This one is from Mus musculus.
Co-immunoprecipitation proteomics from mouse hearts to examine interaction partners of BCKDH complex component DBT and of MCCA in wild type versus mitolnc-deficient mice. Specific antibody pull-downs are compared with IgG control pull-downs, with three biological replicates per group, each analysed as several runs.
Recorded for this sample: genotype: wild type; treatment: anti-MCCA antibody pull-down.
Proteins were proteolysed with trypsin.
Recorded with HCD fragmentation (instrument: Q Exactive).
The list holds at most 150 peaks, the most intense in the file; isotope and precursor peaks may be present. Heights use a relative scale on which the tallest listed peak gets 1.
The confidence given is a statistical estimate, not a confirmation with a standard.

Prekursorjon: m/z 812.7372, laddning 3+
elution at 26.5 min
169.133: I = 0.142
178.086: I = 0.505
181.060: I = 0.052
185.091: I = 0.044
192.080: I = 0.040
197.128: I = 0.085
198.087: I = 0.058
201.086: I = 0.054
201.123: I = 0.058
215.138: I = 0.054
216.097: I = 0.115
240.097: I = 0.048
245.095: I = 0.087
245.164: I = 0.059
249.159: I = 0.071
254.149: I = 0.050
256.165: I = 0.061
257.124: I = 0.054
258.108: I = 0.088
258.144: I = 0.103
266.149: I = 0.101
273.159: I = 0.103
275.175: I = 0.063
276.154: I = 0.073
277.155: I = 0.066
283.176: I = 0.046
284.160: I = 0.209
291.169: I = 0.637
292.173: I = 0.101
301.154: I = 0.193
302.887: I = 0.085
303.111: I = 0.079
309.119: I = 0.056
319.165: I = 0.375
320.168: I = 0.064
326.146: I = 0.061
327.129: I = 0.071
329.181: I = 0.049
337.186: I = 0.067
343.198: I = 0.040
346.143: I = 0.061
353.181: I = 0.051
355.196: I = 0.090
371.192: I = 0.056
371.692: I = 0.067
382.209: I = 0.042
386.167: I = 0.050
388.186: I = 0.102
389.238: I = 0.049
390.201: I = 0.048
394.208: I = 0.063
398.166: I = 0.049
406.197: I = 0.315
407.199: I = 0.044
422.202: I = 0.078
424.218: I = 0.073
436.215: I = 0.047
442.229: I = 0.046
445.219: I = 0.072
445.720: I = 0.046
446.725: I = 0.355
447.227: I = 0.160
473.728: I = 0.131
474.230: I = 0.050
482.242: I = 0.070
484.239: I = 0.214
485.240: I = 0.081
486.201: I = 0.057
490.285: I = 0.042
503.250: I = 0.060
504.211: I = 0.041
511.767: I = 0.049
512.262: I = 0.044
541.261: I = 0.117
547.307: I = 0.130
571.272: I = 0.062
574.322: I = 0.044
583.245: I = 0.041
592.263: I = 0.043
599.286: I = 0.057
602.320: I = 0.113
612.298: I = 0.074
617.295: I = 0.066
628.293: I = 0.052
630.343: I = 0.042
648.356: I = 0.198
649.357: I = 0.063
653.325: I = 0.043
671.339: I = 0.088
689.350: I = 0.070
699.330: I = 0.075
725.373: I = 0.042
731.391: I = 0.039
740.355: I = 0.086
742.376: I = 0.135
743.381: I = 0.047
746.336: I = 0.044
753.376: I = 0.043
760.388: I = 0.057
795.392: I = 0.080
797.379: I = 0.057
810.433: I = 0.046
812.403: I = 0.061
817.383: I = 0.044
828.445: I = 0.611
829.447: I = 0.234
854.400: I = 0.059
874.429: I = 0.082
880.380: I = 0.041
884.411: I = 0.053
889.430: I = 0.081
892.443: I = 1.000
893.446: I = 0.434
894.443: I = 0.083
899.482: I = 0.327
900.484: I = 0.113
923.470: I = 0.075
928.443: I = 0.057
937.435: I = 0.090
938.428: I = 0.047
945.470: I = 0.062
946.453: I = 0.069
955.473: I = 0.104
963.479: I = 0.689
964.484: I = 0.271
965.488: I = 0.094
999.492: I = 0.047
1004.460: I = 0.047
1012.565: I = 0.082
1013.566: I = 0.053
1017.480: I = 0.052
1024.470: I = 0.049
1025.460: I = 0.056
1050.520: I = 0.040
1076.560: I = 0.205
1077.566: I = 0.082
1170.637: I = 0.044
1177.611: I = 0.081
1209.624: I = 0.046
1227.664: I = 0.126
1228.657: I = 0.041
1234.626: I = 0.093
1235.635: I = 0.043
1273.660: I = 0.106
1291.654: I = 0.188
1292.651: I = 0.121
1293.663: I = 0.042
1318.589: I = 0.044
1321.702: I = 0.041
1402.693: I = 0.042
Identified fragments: y2 (276.154); y3 (389.238); y4 (490.285); y5 (547.307); y6 (648.356); y7 (795.392); y8 (892.443); y8 2+ (446.725); y9 (963.479); y9 2+ (482.242); y10 (1076.560); y11 (1177.611); y12 (1234.626); y13 (1291.654); y18 2+ (874.429); b2 (319.165); b3 (406.197); b4 (503.250); b5 (602.320); b6 (689.350); b7 (760.388); b8 (889.430); b9 (946.453); b10 (1017.480); y2-H2O (258.144); y6-H2O (630.343); y7-CH4SO (731.391); y8-CH4SO (828.445); y9-CH4SO (899.482); y9-H2O (945.470); y9-NH3 2+ (473.728); y10-CH4SO (1012.565); y12-CH4SO (1170.637); y13-CH4SO (1227.664); y14-NH3 (1402.693); y22-H2O 2+ (1050.520); b2-H2O (301.154); b3-H2O (388.186); b6-H2O (671.339); b7-H2O (742.376); b9-H2O (928.443); a1 (178.086); a2 (291.169); a5 (574.322); internal-PV-CO (169.133); internal-SP (185.091); internal-PV (197.128); internal-GGT-H2O (198.087); internal-AE (201.086); internal-LS (201.123); internal-TI (215.138); internal-GGT (216.097); internal-AEG-H2O (240.097); internal-PM[+15.9949] (245.095); internal-GAQ (257.124); internal-AEG (258.108); internal-SPV-H2O (266.149); internal-SPV (284.160); internal-GGTI (329.181); internal-GTIA (343.198); internal-PM[+15.9949]T (346.143); internal-PVSA (355.196); internal-SPVS (371.192); internal-EGAQ (386.167); internal-PVSAE (484.239); internal-PM[+15.9949]TGT (504.211); internal-PVSAEG (541.261); internal-PM[+15.9949]TGTI (617.295); a2 13C (292.173); b2 13C (320.168); b3 13C (407.199); y8 2+ 13C (447.227); y9-NH3 2+ 13C (474.230); internal-PVSAE 13C (485.240); y6 13C (649.357); b7-H2O 13C (743.381); y8-CH4SO 13C (829.447); y8 13C (893.446); y8 13C2 (894.443); y9-CH4SO 13C (900.484); y9 13C (964.484); y9 13C2 (965.488); y10-CH4SO 13C (1013.566); y10 13C (1077.566); y13-CH4SO 13C (1228.657); y12 13C (1235.635); y13 13C (1292.651); y13 13C2 (1293.663)
Peptide candidates:
- [+42.0106]-YLSPVSAEGAQGGTIAPM[+15.9949]TGTIEK (0.80)